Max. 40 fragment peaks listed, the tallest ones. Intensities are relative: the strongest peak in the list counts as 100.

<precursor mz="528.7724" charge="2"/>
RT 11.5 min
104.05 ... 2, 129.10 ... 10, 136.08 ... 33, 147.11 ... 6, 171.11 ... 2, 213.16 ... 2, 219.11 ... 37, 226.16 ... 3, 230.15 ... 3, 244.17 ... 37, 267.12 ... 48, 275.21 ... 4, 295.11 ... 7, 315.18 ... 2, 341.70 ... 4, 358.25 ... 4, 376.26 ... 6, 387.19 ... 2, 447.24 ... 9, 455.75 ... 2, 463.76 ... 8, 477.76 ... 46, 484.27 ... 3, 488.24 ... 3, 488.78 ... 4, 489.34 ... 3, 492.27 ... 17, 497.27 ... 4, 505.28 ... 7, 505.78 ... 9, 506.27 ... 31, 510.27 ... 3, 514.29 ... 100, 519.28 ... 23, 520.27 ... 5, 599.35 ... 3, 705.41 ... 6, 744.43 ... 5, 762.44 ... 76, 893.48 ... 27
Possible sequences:
1. YMGSELTKK [0.99]
Elemental formula: C46H77N11O15S | Precursor error: -1.8 ppm | Intensity explained: 40% | Backbone bonds with an ion: 7 of 8 | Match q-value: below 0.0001 | From protein: D-3-phosphoglycerate dehydrogenase (Amuc_0705, B2UQ07) | Protein's organism: Akkermansia muciniphila | Observed mass: 1055.530 Da | Residues whose order the peaks leave open: S4-E5
Explained peaks:
mz,ion
147.11,y1
275.21,y2
376.26,y3
489.34,y4
705.41,y6
762.44,y7
893.48,y8
447.24,y8(2+)
295.11,b2
129.10,y1-18
744.43,y7-18
267.12,a2
387.19,internal-GSEL
104.05,imm(M)
136.08,imm(Y)

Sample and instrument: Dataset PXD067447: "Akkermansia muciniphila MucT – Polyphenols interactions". The sample was sourced from Akkermansia muciniphila ATCC BAA-835. The sample: strain: MucT (ATCC BAA-835); material: cells; medium: basal medium; treatment: vehicle control; time: 21 h. The digesting enzyme was trypsin. Instrument: Orbitrap Exploris 480; fragmentation: HCD.